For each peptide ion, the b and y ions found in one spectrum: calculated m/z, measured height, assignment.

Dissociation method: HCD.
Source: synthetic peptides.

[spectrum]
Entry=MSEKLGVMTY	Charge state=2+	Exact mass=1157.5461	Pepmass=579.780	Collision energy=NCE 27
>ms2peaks
mz = 182.0812, h = 0.76, assignment = y1
mz = 219.0798, h = 0.21, assignment = b2
mz = 283.1288, h = 1.00, assignment = y2
mz = 348.1224, h = 0.04, assignment = b3
mz = 373.1993, h = 0.01, assignment = b7^2
mz = 414.1693, h = 0.13, assignment = y3
mz = 438.7195, h = 0.05, assignment = b8^2
mz = 476.2173, h = 0.05, assignment = b4
mz = 489.2434, h = 0.14, assignment = b9^2
mz = 514.2601, h = 0.01, assignment = y9^2
mz = 589.3014, h = 0.12, assignment = b5
mz = 646.3229, h = 0.07, assignment = b6
mz = 683.3433, h = 0.04, assignment = y6
mz = 745.3913, h = 0.58, assignment = b7
mz = 811.4382, h = 0.14, assignment = y7
mz = 876.4318, h = 0.76, assignment = b8
mz = 940.4808, h = 0.30, assignment = y8
mz = 977.4794, h = 0.35, assignment = b9
mz = 1027.5128, h = 0.66, assignment = y9

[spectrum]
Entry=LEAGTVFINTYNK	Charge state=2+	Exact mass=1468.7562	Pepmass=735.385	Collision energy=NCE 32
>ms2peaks
mz = 147.1128, h = 0.06, assignment = y1
mz = 243.1339, h = 1.00, assignment = b2
mz = 261.1557, h = 0.21, assignment = y2
mz = 314.1711, h = 0.14, assignment = b3
mz = 371.1925, h = 0.03, assignment = b4
mz = 424.2191, h = 0.16, assignment = y3
mz = 472.2402, h = 0.05, assignment = b5
mz = 525.2667, h = 0.22, assignment = y4
mz = 571.3086, h = 0.07, assignment = b6
mz = 639.3097, h = 0.51, assignment = y5
mz = 718.3770, h = 0.04, assignment = b7
mz = 752.3937, h = 0.39, assignment = y6
mz = 899.4622, h = 0.94, assignment = y7
mz = 998.5306, h = 0.38, assignment = y8
mz = 1099.5782, h = 0.14, assignment = y9
mz = 1156.5997, h = 0.31, assignment = y10
mz = 1209.6150, h = 0.11, assignment = b11
mz = 1227.6368, h = 0.53, assignment = y11
mz = 1356.6794, h = 0.05, assignment = y12

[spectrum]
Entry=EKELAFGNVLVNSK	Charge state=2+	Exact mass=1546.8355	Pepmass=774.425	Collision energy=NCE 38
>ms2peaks
mz = 147.1128, h = 0.24, assignment = y1
mz = 234.1448, h = 0.54, assignment = y2
mz = 258.1448, h = 0.49, assignment = b2
mz = 348.1878, h = 1.00, assignment = y3
mz = 387.1874, h = 0.81, assignment = b3
mz = 445.2243, h = 0.01, assignment = b8^2
mz = 447.2562, h = 0.66, assignment = y4
mz = 500.2715, h = 0.13, assignment = b4
mz = 560.3402, h = 0.53, assignment = y5
mz = 571.3086, h = 0.09, assignment = b5
mz = 659.4086, h = 0.13, assignment = y6
mz = 718.3770, h = 0.03, assignment = b6
mz = 773.4516, h = 0.07, assignment = y7
mz = 775.3985, h = 0.03, assignment = b7
mz = 830.4730, h = 0.29, assignment = y8
mz = 889.4414, h = 0.04, assignment = b8
mz = 977.5414, h = 0.26, assignment = y9
mz = 988.5098, h = 0.04, assignment = b9
mz = 1048.5786, h = 0.24, assignment = y10
mz = 1101.5939, h = 0.01, assignment = b10
mz = 1161.6626, h = 0.09, assignment = y11
mz = 1290.7052, h = 0.06, assignment = y12

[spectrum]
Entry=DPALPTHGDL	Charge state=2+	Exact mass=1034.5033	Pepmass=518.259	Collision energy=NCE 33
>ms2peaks
mz = 132.1019, h = 0.05, assignment = y1
mz = 213.0870, h = 0.37, assignment = b2
mz = 284.1241, h = 1.00, assignment = b3
mz = 320.1585, h = 0.03, assignment = y6^2
mz = 395.1981, h = 0.03, assignment = b8^2
mz = 397.2082, h = 0.11, assignment = b4
mz = 441.2092, h = 0.30, assignment = y4
mz = 452.7116, h = 0.03, assignment = b9^2
mz = 460.7455, h = 0.10, assignment = y9^2
mz = 542.2569, h = 0.07, assignment = y5
mz = 639.3097, h = 0.61, assignment = y6
mz = 752.3937, h = 0.14, assignment = y7
mz = 823.4308, h = 0.08, assignment = y8

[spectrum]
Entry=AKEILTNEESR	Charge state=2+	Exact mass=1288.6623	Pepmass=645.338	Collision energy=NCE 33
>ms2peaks
mz = 175.1190, h = 0.08, assignment = y1
mz = 200.1394, h = 0.54, assignment = b2
mz = 262.1510, h = 0.13, assignment = y2
mz = 329.1819, h = 0.47, assignment = b3
mz = 391.1936, h = 0.11, assignment = y3
mz = 442.2660, h = 0.20, assignment = b4
mz = 520.2361, h = 0.07, assignment = y4
mz = 555.3501, h = 0.09, assignment = b5
mz = 609.8199, h = 0.17, assignment = y10^2
mz = 634.2791, h = 0.23, assignment = y5
mz = 656.3978, h = 0.02, assignment = b6
mz = 735.3268, h = 0.83, assignment = y6
mz = 848.4108, h = 1.00, assignment = y7
mz = 961.4949, h = 0.72, assignment = y8
mz = 1090.5375, h = 0.99, assignment = y9

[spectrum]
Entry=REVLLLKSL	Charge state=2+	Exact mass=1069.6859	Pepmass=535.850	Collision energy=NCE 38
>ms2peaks
mz = 132.1019, h = 0.09, assignment = y1
mz = 219.1339, h = 0.20, assignment = y2
mz = 286.1510, h = 0.03, assignment = b2
mz = 347.2289, h = 0.13, assignment = y3
mz = 385.2194, h = 0.07, assignment = b3
mz = 460.3130, h = 0.01, assignment = y4
mz = 470.3029, h = 0.37, assignment = b8^2
mz = 498.3035, h = 0.39, assignment = b4
mz = 611.3875, h = 1.00, assignment = b5
mz = 724.4716, h = 0.83, assignment = b6
mz = 852.5665, h = 0.26, assignment = b7

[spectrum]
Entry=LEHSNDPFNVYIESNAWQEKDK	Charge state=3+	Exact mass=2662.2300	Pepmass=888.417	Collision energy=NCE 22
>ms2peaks
mz = 380.1928, h = 0.33, assignment = b3
mz = 577.2673, h = 0.33, assignment = b10^2
mz = 696.2947, h = 0.67, assignment = b6
mz = 984.4785, h = 0.67, assignment = y16^2
mz = 1099.0134, h = 0.33, assignment = y18^2
mz = 1142.5294, h = 1.00, assignment = y19^2
mz = 1234.5698, h = 0.33, assignment = y10

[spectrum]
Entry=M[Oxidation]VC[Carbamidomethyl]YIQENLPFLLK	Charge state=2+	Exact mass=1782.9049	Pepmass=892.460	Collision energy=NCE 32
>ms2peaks
mz = 147.1128, h = 0.13, assignment = y1
mz = 247.1111, h = 0.43, assignment = b2
mz = 260.1969, h = 0.19, assignment = y2
mz = 373.2809, h = 0.15, assignment = y3
mz = 407.1418, h = 0.81, assignment = b3
mz = 520.3494, h = 0.06, assignment = y4
mz = 570.2051, h = 0.19, assignment = b4
mz = 617.4021, h = 1.00, assignment = y5
mz = 683.2891, h = 0.07, assignment = b5
mz = 730.4861, h = 0.13, assignment = y6
mz = 811.3477, h = 0.02, assignment = b6
mz = 844.5291, h = 0.17, assignment = y7
mz = 940.3903, h = 0.01, assignment = b7
mz = 973.5717, h = 0.18, assignment = y8
mz = 1054.4332, h = 0.02, assignment = b8
mz = 1101.6302, h = 0.31, assignment = y9
mz = 1167.5173, h = 0.04, assignment = b9
mz = 1214.7144, h = 0.22, assignment = y10
mz = 1377.7777, h = 0.14, assignment = y11
mz = 1537.8083, h = 0.15, assignment = y12

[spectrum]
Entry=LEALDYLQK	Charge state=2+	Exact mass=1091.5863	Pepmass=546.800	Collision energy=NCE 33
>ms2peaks
mz = 147.1128, h = 1.00, assignment = y1
mz = 243.1339, h = 0.71, assignment = b2
mz = 275.1714, h = 0.34, assignment = y2
mz = 314.1711, h = 0.27, assignment = b3
mz = 388.2554, h = 0.27, assignment = y3
mz = 390.2185, h = 0.27, assignment = y6^2
mz = 427.2551, h = 0.09, assignment = b4
mz = 551.3188, h = 0.30, assignment = y4
mz = 666.3457, h = 0.40, assignment = y5
mz = 779.4298, h = 0.43, assignment = y6
mz = 850.4669, h = 0.95, assignment = y7
mz = 979.5095, h = 0.33, assignment = y8

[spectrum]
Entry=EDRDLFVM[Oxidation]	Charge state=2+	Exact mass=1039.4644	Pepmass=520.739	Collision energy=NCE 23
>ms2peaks
mz = 166.0532, h = 1.00, assignment = y1
mz = 265.1216, h = 0.40, assignment = y2
mz = 388.6823, h = 0.02, assignment = b6^2
mz = 412.1901, h = 0.08, assignment = y3
mz = 438.2165, h = 0.03, assignment = b7^2
mz = 516.2049, h = 0.01, assignment = b4
mz = 629.2889, h = 0.12, assignment = b5
mz = 776.3574, h = 0.49, assignment = b6
mz = 796.4022, h = 0.01, assignment = y6
mz = 875.4258, h = 0.93, assignment = b7

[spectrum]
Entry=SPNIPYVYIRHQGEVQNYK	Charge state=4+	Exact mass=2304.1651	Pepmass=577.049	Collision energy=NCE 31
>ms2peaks
mz = 147.1128, h = 0.35, assignment = y1
mz = 185.0921, h = 0.32, assignment = b2
mz = 299.1350, h = 0.22, assignment = b3
mz = 310.1761, h = 0.11, assignment = y2
mz = 412.2191, h = 0.31, assignment = b4
mz = 424.2191, h = 0.10, assignment = y3
mz = 483.2380, h = 0.04, assignment = y8^2
mz = 509.2718, h = 0.12, assignment = b5
mz = 512.2635, h = 0.10, assignment = y12^3
mz = 545.2864, h = 0.18, assignment = y13^3
mz = 552.2776, h = 0.11, assignment = y4
mz = 585.3055, h = 0.10, assignment = b15^3
mz = 629.8180, h = 0.18, assignment = y10^2
mz = 631.9917, h = 0.60, assignment = y15^3
mz = 651.3461, h = 0.15, assignment = y5
mz = 672.3351, h = 0.20, assignment = b6
mz = 686.3600, h = 0.41, assignment = y11^2
mz = 720.3605, h = 0.05, assignment = b18^3
mz = 734.8884, h = 0.05, assignment = b12^2
mz = 763.3992, h = 0.03, assignment = b13^2
mz = 767.8917, h = 1.00, assignment = y12^2
mz = 771.4036, h = 0.05, assignment = b7
mz = 780.3887, h = 0.07, assignment = y6
mz = 817.4259, h = 0.73, assignment = y13^2
mz = 837.4101, h = 0.12, assignment = y7
mz = 898.9576, h = 0.27, assignment = y14^2
mz = 934.4669, h = 0.05, assignment = b8
mz = 947.4839, h = 0.44, assignment = y15^2
mz = 965.4687, h = 0.05, assignment = y8
mz = 1102.5276, h = 0.04, assignment = y9

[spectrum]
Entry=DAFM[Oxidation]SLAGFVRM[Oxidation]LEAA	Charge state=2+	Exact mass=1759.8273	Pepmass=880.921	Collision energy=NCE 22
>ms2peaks
mz = 161.0921, h = 0.04, assignment = y2
mz = 290.1347, h = 0.09, assignment = y3
mz = 334.1397, h = 0.08, assignment = b3
mz = 403.2187, h = 0.04, assignment = y4
mz = 481.1751, h = 0.17, assignment = b4
mz = 568.2072, h = 0.09, assignment = b5
mz = 606.2975, h = 0.03, assignment = b11^2
mz = 679.8152, h = 0.31, assignment = b12^2
mz = 681.2913, h = 0.21, assignment = b6
mz = 706.3552, h = 0.33, assignment = y6
mz = 714.3547, h = 0.06, assignment = y13^2
mz = 736.3572, h = 0.32, assignment = b13^2
mz = 752.3284, h = 0.30, assignment = b7
mz = 787.8889, h = 0.12, assignment = y14^2
mz = 800.8785, h = 1.00, assignment = b14^2
mz = 805.4236, h = 0.17, assignment = y7
mz = 809.3498, h = 0.08, assignment = b8
mz = 836.3971, h = 0.63, assignment = b15^2
mz = 952.4921, h = 0.08, assignment = y8
mz = 956.4182, h = 0.15, assignment = b9
mz = 1009.5135, h = 0.51, assignment = y9
mz = 1055.4867, h = 0.16, assignment = b10
mz = 1080.5507, h = 0.47, assignment = y10
mz = 1193.6348, h = 0.06, assignment = y11
mz = 1211.5878, h = 0.06, assignment = b11
mz = 1280.6667, h = 0.12, assignment = y12
mz = 1358.6232, h = 0.04, assignment = b12
mz = 1471.7073, h = 0.09, assignment = b13
mz = 1600.7498, h = 0.02, assignment = b14

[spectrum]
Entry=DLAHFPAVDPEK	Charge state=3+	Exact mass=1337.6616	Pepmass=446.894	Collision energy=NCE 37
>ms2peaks
mz = 147.1128, h = 0.18, assignment = y1
mz = 187.1077, h = 0.04, assignment = y3^2
mz = 229.1183, h = 0.05, assignment = b2
mz = 276.1554, h = 0.14, assignment = y2
mz = 300.1554, h = 0.02, assignment = b3
mz = 341.1714, h = 0.02, assignment = b6^2
mz = 373.2082, h = 1.00, assignment = y3
mz = 378.2003, h = 0.02, assignment = y7^2
mz = 437.2143, h = 0.29, assignment = b4
mz = 488.2351, h = 0.16, assignment = y4
mz = 584.2827, h = 0.25, assignment = b5
mz = 587.3035, h = 0.06, assignment = y5
mz = 658.3406, h = 0.06, assignment = y6
mz = 681.3355, h = 0.03, assignment = b6
mz = 752.3726, h = 0.07, assignment = b7
mz = 755.3934, h = 0.14, assignment = y7
mz = 902.4618, h = 0.05, assignment = y8